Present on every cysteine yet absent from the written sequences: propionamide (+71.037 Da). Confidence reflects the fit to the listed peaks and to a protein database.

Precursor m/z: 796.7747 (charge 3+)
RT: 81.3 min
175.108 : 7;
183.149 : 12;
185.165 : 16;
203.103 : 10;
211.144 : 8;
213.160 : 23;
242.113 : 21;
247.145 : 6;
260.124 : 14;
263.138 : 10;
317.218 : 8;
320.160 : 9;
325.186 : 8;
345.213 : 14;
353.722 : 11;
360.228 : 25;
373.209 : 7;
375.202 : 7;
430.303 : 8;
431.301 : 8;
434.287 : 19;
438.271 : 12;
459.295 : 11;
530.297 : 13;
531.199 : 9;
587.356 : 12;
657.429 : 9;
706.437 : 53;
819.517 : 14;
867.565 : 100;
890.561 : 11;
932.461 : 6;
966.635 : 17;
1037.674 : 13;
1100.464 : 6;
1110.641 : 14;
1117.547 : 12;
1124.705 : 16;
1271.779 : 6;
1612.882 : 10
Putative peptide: VIFVQGGGCGQFSAVPLNLIGLK (secure, 99%)
Molecular formula: C110H178N28O29S; Precursor mass error: -0.5 ppm; From protein: Phosphoserine aminotransferase (PSAT1, A0A3S5ZPF7); Residues: 140-162; Taxon: Bos taurus
Assigned peaks:
  317.218 y3
  430.303 y4
  657.429 y6
  867.565 y8
  434.287 y8++
  966.635 y9
  1037.674 y10
  1124.705 y11
  1271.779 y12
  213.160 b2
  360.228 b3
  459.295 b4
  587.356 b5
  932.461 b9
  1117.547 b11
  1612.882 y15-H2O
  185.165 a2
  431.301 a4
  183.149 int. PL-CO
  211.144 int. PL
  247.145 int. FV
  325.186 int. PLN
  375.202 int. FVQ
  438.271 int. PLNL

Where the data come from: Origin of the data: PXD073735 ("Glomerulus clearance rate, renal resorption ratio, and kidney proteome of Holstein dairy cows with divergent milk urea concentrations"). The sample was taken from Bos taurus. The sample: strain: German Holstein; material: kidney cortex and medulla; medium: total mixed ration, 15% crude protein. Protein cleavage by trypsin. Run on Q Exactive HF.